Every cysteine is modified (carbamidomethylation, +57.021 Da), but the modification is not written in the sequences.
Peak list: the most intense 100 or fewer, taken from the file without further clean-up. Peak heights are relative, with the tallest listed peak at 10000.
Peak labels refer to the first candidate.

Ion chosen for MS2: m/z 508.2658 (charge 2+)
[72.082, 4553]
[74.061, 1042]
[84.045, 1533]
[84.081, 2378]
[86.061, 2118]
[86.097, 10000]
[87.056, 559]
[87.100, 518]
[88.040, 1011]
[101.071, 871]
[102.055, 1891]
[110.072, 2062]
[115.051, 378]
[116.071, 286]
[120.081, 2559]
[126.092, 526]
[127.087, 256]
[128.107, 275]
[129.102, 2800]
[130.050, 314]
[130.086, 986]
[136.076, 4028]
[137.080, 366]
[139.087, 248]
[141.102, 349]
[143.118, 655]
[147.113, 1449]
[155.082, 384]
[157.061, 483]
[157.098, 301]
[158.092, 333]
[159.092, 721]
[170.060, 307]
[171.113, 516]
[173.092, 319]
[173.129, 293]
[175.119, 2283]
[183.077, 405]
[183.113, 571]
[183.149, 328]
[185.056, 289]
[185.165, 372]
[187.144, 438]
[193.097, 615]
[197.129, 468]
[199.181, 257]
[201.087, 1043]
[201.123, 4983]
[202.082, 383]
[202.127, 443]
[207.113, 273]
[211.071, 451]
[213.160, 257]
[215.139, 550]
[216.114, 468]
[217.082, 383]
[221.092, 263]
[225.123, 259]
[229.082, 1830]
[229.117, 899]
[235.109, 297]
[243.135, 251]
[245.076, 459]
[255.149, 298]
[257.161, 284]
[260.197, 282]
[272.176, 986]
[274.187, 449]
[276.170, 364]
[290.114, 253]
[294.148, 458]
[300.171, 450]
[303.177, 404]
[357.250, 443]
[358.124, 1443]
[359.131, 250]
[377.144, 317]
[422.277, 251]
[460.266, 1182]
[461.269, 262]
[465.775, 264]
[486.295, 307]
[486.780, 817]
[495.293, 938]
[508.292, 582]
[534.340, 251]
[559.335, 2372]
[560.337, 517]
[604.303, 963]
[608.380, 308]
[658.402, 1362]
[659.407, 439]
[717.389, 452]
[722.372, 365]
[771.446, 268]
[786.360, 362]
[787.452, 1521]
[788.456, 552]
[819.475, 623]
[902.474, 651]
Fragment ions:
immonium V	72.08
immonium E-H2O	84.05
a1	86.06
immonium D	88.04
immonium E	102.06
y1-NH3	158.09
immonium W	159.09
y1	175.12
a2	201.09
b2-H2O	211.07
b2	229.08
y2-NH3	257.16
y2	274.19
b3	358.12
b3 iso1	359.13
y3	460.27
y3 iso1	461.27
y4	559.34
y4 iso1	560.34
y5	658.40
y5 iso1	659.41
y6	787.45
y6 iso1	788.46
y7	902.47
Leading candidate: (ac)-ADEVVWVR, 0.85
Calculated mass: 1014.5134 Da; Share of listed intensity explained: 32%; Bond coverage: 7 of 7; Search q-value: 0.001; Protein: Aspartate--tRNA ligase, cytoplasmic (DARS1, P14868); Location: 56-63; Neutral mass: 1014.517 Da; Order not fixed by the main ion series: none

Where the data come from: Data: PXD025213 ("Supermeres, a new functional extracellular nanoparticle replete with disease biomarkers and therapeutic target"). Biological source: Homo sapiens. The proteins had been digested by trypsin. Fragmentation: HCD; instrument: Q Exactive Plus.